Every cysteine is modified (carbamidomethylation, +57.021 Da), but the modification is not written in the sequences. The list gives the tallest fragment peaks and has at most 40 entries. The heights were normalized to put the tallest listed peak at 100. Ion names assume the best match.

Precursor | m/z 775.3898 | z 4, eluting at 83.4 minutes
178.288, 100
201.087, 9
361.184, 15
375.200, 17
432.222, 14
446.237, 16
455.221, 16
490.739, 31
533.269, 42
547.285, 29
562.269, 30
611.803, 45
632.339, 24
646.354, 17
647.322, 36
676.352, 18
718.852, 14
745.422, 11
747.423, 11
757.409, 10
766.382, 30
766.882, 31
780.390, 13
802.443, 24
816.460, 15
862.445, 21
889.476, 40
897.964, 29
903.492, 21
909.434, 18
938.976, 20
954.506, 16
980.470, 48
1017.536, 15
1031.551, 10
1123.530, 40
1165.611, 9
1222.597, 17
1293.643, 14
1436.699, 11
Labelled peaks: 980.470 is b9, 611.803 is b11^2, 533.269 is y5, 1123.530 is b10, 889.476 is y9, 647.322 is b12^2, 490.739 is b9^2, 766.882 is b14-H2O^2+i, 562.269 is b10^2, 766.382 is b14-H2O^2, 802.443 is y8, 632.339 is y6, 938.976 is y17^2, 909.434 is b8, 1222.597 is b11, 455.221 is b8^2, 1017.536 is y10, 361.184 is y3, 432.222 is y4, 718.852 is b13^2, 1293.643 is b12, 780.390 is b7, 745.422 is y7, 1436.699 is b13, 201.087 is internal-EA
ID: HEIISEAEAE(me)VAE(me)IQEQFQSGLVTAGER (prob. 0.90)
Modifications: methylation on E10 and methylation on E13
Molecular formula: C133H212N36O49
Calculated mass: 3097.5204 Da
Bonds covered: 15 of 27
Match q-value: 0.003
Source protein: DNA-directed RNA polymerase subunit beta' (rpoC, P0A8T8)
Location: 651-678
Residues the ladder does not order: H1-A7, I14-F18, G26-R28

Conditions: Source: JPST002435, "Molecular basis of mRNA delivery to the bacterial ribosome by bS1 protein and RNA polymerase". Source organism: Escherichia coli. Protein digestion was performed with trypsin. Instrument: Orbitrap Fusion Lumos, HCD.